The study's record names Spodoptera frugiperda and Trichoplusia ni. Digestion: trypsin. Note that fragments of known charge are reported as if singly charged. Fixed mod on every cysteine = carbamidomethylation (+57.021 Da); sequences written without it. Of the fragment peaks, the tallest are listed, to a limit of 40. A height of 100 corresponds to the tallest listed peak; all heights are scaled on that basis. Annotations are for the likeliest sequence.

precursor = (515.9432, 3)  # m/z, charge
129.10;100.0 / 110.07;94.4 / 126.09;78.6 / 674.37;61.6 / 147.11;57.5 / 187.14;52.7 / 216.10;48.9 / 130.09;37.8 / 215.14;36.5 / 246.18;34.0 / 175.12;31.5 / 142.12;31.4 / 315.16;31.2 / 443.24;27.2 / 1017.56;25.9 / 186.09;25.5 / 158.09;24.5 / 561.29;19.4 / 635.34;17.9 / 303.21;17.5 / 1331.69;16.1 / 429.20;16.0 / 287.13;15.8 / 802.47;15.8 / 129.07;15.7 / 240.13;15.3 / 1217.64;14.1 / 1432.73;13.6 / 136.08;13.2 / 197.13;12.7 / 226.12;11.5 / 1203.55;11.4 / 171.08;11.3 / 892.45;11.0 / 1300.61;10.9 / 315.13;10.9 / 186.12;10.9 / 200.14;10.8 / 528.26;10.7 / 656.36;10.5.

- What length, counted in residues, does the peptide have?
  It has 14 residues.

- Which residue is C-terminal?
  Lysine, symbol K.

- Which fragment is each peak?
  147.11: y1+, 246.18: y2+, 674.37: y6+, 802.47: y7+, 1017.56: y9+, 1217.64: y11+, 1331.69: y12+, 1432.73: y13+, 215.14: b2+, 129.10: y1-H2O+, 130.09: y1-NH3+, 656.36: y6-H2O+, 197.13: b2-H2O+, 187.14: a2+, 287.13: TNA internal, 315.13: NAE internal, 429.20: PTTE internal, 528.26: PTTEV internal

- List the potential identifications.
  ITNAESQKPTTEVK - 0.99

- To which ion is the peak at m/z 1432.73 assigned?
  m/z 1432.73 = y13+; the last 13 residues (TNAESQKPTTEVK), charge 1+.

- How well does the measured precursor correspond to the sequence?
  Error +2.0 ppm vs. calculated m/z 515.9421.

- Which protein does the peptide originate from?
  Uncharacterized protein LOC118265808 isoform X1 (LOC118265808, A0A9R0CZK3, Spodoptera frugiperda), residues 2764 to 2777; number of other genes with the same peptide: 1.

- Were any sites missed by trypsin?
  No, none.